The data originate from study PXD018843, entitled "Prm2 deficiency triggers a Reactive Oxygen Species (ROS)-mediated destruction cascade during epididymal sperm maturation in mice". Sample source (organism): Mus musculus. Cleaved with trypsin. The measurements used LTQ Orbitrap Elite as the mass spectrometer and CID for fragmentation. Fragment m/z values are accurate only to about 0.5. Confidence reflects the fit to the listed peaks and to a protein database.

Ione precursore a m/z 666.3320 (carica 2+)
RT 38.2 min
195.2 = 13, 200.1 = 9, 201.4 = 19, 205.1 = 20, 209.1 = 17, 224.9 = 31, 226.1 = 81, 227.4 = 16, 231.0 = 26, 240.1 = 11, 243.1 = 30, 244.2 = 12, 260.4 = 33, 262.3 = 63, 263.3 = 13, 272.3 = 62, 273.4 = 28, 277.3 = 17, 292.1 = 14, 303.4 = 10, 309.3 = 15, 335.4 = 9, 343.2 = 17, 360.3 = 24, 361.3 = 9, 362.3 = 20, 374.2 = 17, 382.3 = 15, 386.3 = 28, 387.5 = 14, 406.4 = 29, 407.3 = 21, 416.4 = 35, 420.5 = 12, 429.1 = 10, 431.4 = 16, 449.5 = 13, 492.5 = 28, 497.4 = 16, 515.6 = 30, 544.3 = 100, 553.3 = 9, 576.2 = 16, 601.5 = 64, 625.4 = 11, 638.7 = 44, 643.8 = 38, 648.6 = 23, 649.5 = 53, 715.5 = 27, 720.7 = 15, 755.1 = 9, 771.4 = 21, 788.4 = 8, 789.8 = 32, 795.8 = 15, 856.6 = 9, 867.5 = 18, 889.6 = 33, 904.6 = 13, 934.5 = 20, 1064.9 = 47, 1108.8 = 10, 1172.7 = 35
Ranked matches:
1. NQWM[Oxidation]LVTGNPR - 99%
PTMs: oxidation on M4
Theoretical neutral mass: 1330.6452 Da
Mass error: +3.2 ppm
Source protein: Cilia- and flagella-associated protein 161 (Cfap161, Q6P8Y0)
Protein positions: 265-275
Taxon: Mus musculus
Residues the ladder does not order: N1-Q2, P10-R11
Ion assignments: 272.3 [y2], 386.3 [y3], 544.3 [y5], 643.8 [y6], 243.1 [b2], 429.1 [b3], 576.2 [b4], 788.4 [b6], 889.6 [b7], 625.4 [y6-H2O], 226.1 [b2-NH3], 771.4 [b6-NH3]